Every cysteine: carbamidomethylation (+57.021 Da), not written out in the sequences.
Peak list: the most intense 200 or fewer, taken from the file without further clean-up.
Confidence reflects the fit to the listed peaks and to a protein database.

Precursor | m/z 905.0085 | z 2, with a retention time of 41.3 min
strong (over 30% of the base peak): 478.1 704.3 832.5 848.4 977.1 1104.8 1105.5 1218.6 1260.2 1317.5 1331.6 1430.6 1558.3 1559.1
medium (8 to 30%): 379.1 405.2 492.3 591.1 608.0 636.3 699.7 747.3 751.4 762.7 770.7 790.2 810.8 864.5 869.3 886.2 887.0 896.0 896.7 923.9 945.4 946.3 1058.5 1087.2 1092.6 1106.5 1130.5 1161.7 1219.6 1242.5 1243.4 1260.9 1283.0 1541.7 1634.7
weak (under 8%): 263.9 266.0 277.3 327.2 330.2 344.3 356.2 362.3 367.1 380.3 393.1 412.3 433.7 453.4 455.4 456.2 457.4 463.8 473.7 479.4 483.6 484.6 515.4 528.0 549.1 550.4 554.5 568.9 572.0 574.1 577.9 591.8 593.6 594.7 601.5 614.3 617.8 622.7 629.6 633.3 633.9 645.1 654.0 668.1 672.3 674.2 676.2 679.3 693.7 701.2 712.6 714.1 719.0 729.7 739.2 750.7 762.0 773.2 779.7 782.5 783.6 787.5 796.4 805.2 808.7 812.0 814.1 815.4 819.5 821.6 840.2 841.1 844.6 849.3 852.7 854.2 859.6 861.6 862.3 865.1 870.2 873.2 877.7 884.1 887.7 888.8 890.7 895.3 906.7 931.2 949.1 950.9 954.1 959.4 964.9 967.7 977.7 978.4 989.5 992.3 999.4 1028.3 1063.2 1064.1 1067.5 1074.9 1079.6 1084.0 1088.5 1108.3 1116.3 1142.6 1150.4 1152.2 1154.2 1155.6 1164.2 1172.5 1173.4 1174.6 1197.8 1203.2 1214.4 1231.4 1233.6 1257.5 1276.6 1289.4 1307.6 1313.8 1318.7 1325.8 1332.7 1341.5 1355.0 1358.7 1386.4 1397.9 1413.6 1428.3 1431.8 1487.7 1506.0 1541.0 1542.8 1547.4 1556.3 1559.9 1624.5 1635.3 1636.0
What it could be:
#1 IHQVASDLLQIVSTER (prob. 0.99)
Modifications: none
Chemical formula: C78H133N23O26
Precursor mass error: +12.8 ppm
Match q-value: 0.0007
Source protein: Rqc2 homolog RqcH (rqcH, A0A2T5IL44)
Position in protein: 287-302
Precursor neutral mass: 1808.002 Da
Assigned peaks:
y3	405.2
y4	492.3
y5	591.1
y6	704.3
y7	832.5
y8	945.4
y9	1058.5
y11	1260.2
y12	1331.6
y13	1430.6
y14	1559.1
y15 2+	848.4
b3	379.1
b4	478.1
b5	549.1
b6	636.3
b7	751.4
b8	864.5
b10	1105.5
b11	1218.6
b12	1317.5
b15	1634.7
y10-H2O	1155.6
y11-H2O	1242.5
y14-NH3	1541.7
b9-H2O	959.4
b14-H2O	1487.7
p-H2O 2+	896.0
p-NH3 2+	896.7
b10 isotope	1106.5
b11 isotope	1219.6
y11-H2O isotope	1243.4
b12 isotope	1318.7
y12 isotope	1332.7
y14-NH3 isotope	1542.8

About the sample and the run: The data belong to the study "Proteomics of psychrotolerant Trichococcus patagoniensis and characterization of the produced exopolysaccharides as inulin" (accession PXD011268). The sample was taken from Trichococcus patagoniensis. Conditions of this sample: strain: DSM 18806T; material: cells; treatment: growth at 0 °C; extract: French press lysate, in-gel tryptic digest; fraction: gel slice b. The enzyme used for digestion was trypsin. Spectra from LTQ Orbitrap, fragmentation method CID. Fragment m/z values are accurate only to about 0.5.